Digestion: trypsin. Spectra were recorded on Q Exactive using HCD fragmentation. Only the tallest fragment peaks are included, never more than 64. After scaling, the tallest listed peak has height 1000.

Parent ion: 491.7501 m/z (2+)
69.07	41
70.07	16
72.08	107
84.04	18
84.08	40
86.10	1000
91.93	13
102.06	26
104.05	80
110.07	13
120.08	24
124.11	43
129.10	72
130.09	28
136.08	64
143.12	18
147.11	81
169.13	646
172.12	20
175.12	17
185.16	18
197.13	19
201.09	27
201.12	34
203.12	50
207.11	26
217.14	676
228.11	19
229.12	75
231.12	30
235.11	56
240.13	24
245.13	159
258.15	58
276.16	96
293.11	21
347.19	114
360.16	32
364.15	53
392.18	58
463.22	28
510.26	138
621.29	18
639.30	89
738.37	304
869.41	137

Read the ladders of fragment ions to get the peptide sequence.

Precursor neutral mass is 981.486 Da (m/z 491.7501, charge state 2+).

y-ion series, C-terminus onward, starting at 19.018 (water plus a proton):
y1 147.11: +128.09 = K
y2 276.16: +129.05 = E
y3 347.19: +71.03 = A
y4 510.26: +163.07 = Y
y5 639.30: +129.04 = E
y6 738.37: +99.07 = V
y7 869.41: +131.04 = M
Gap from the last y ion to MH+: 113.08 = L/I

The match is IMVEYAEK (calculated mass 981.484 Da). Telling L from I takes more than these masses.

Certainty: high
Ion assignments: 72.08: Imm-V, 84.04: Imm-E-H2O, 84.08: Imm-K-NH3, 86.10: Imm-L/I, 102.06: Imm-E, 104.05: Imm-M, 129.10: y1-H2O, 130.09: y1-NH3, 136.08: Imm-Y, 147.11: y1, 201.09: int(AE), 201.12: int(VE-CO), 203.12: int(MV-CO), 207.11: int(YA-CO), 217.14: a2, 229.12: int(VE), 231.12: int(MV), 235.11: int(YA), 245.13: b2, 258.15: y2-H2O, 276.16: y2, 293.11: int(EY), 347.19: y3, 360.16: int(MVE), 364.15: int(EYA), 392.18: int(VEY), 463.22: int(VEYA), 510.26: y4, 621.29: y5-H2O, 639.30: y5, 738.37: y6, 869.41: y7